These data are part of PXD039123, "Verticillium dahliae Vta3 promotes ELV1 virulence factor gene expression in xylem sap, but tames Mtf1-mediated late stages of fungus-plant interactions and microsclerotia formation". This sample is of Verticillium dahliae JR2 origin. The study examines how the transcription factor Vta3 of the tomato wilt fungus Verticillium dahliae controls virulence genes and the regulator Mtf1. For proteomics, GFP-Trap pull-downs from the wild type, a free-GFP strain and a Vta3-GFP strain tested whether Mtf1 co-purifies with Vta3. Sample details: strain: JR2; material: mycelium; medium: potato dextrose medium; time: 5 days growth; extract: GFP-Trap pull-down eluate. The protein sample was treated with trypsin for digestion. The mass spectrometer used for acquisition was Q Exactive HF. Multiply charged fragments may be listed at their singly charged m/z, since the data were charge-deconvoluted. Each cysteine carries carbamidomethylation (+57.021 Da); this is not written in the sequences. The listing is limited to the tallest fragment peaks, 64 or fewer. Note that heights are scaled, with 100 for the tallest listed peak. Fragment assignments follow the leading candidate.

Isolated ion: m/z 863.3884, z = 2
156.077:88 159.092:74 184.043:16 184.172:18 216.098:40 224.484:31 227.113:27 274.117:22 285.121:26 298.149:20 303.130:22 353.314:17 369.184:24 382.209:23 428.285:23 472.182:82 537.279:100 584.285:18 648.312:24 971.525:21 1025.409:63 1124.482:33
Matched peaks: 156.077 (y1 +H); 227.113 (y2 +A); 298.149 (y3 +A); 369.184 (y4 +A); 537.279 (y6 +PA); 1025.409 (y10); 1124.482 (y11 +V); 216.098 (b2 +QS); 303.130 (b3 +S); 648.312 (y7-H2O); 285.121 (b3-H2O); 472.182 (b4-NH3); 584.285 (b5-H2O); 274.117 (internal SW); 382.209 (internal PAAAA); 159.092 (W immonium)
Peptide: QSSWLVDEDEPAAAAH (99%)
Modified residues: none | Molecular formula: C74H108N20O28 | Calculated mass: 1724.7642 Da | Mass error: -1.1 ppm | Intensity explained: 84% | Bond coverage: 9 of 15 | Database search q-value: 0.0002 | Source protein: ATP synthase H chain (BJF96_g4765, A0A2J8EC52) | Residues: 113-128 | Organism: Verticillium dahliae | Precursor neutral mass: 1724.762 Da | Order taken from the database: Q1-S2, W4-L5, D7-E10, P11-A12